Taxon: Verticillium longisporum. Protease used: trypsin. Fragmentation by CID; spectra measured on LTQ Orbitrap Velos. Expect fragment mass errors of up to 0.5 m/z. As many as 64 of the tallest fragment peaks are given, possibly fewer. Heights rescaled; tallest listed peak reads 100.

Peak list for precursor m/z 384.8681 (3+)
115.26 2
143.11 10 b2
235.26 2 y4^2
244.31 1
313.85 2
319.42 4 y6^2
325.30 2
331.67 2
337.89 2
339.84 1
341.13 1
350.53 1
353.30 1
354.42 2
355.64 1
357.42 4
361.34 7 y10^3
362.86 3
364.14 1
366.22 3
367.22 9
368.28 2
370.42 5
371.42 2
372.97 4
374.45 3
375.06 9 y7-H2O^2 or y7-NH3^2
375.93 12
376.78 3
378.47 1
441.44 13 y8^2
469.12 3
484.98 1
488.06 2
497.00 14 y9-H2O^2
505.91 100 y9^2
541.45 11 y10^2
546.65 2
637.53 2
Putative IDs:
1. AAEDEPAPKPK (99%)
Modified residues: none
Elemental formula: C50H81N13O18
Calculated monoisotopic mass: 1151.5823 Da
Share of listed intensity explained: 68%
Bonds covered: 5 of 10
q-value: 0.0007